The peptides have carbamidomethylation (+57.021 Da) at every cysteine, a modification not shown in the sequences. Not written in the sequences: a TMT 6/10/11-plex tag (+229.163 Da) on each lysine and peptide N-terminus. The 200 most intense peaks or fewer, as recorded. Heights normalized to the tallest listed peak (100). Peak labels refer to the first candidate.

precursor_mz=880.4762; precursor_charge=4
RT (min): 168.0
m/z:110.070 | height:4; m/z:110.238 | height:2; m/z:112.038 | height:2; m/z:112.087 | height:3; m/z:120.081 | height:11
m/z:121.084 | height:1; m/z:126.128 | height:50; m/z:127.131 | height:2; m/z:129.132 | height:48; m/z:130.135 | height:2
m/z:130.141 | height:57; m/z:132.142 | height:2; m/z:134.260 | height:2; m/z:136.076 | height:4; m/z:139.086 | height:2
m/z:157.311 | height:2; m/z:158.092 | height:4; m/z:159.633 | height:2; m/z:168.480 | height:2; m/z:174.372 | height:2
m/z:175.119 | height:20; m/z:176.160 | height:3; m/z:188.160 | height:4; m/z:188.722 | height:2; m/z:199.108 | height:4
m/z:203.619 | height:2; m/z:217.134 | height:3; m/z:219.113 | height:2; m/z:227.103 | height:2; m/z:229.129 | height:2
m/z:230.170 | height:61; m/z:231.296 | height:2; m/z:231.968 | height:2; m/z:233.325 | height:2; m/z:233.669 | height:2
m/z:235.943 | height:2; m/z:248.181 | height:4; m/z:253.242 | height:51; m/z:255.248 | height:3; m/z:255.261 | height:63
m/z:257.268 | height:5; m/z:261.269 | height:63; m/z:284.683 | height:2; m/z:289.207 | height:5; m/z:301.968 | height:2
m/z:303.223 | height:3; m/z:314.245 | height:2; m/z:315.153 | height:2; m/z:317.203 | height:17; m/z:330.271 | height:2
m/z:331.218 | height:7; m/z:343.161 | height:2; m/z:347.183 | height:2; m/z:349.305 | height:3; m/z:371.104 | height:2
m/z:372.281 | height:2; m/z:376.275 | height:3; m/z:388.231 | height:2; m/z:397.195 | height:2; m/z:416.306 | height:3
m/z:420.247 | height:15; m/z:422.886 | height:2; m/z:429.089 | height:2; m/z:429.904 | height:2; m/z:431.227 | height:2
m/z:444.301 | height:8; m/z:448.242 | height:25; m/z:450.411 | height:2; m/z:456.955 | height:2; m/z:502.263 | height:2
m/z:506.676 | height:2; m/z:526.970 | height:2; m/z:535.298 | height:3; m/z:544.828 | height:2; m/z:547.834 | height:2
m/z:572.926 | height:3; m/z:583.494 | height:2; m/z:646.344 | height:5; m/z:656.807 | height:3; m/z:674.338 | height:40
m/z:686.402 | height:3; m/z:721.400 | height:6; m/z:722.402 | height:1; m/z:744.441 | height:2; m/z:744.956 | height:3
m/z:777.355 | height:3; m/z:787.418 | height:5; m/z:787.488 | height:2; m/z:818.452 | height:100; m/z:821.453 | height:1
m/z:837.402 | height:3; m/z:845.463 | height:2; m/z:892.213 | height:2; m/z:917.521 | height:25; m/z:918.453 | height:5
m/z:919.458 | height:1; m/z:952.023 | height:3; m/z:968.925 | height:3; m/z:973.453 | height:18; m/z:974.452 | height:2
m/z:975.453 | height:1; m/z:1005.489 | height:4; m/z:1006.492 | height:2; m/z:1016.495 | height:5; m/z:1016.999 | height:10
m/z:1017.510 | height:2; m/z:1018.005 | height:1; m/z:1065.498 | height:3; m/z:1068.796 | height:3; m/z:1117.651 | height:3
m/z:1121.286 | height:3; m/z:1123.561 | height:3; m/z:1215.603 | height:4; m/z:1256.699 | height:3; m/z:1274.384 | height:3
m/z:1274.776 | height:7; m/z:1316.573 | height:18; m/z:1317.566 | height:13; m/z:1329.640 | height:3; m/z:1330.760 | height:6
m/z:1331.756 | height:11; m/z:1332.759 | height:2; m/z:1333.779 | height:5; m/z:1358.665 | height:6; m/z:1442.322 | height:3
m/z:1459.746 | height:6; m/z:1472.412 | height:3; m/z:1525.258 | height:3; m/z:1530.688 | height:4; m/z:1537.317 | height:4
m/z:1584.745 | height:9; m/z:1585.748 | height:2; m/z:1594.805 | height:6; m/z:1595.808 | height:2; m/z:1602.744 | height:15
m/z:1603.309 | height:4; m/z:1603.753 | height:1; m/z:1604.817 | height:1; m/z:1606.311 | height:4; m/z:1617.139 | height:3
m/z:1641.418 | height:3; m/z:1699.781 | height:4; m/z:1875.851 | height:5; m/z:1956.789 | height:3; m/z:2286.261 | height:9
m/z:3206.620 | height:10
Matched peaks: 175.119 (y1), 388.231 (y4), 535.298 (y5), 721.400 (y7), 818.452 (y8), 917.521 (y9), 1274.776 (y10), 744.441 (y12²⁺), 317.203 (b1), 448.242 (b2), 674.338 (b4), 918.453 (b6), 1005.489 (b7), 1016.495 (b16²⁺), 158.092 (y1-NH3), 229.129 (y2-NH3), 1215.603 (b9-NH3), 1329.640 (b10-NH3), 289.207 (a1), 420.247 (a2), 646.344 (a4), 343.161 (internal-LDN), 431.227 (internal-PSVF), 502.263 (internal-PSVFA), 686.402 (internal-DNVK), 112.087 (imm(R-NH3)), 120.081 (imm(F)), 230.170 (whole tag), 126.128 (tag reporter), 127.131 (tag reporter), 129.132 (tag reporter), 130.135 (tag reporter), 130.141 (tag reporter), 121.084 (imm(F) M+1), 722.402 (y7 M+1), 919.458 (b6 M+1), 1006.492 (b7 M+1), 1016.999 (b16²⁺ M+1)
Best hit: SMPEPFSARNQLSELDNVKVPSVFAAAR
Estimated confidence: high, 90%
Lower-ranked matches: none in contention
PTMs: only the fixed ones | Formula: C150[13C]8H254N40[15N]2O46S | Mass error: -0.0 ppm | Explained intensity: 50% | Bond coverage: 13 of 27 | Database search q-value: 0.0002 | Protein's organism: Mytilus galloprovincialis | Measured neutral mass: 3517.876 Da

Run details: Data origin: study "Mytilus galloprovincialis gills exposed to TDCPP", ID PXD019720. Origin (species): Mytilus galloprovincialis. The sample: run type: fraction series; material: gills; mixed conditions: control, solvent control (acetone) and TDCPP 10 µg/L at 7 and 28 days; extract: high pH reversed-phase peptide fraction; fraction: fraction 7. The enzyme used for digestion was trypsin. Spectra from LTQ Orbitrap Elite.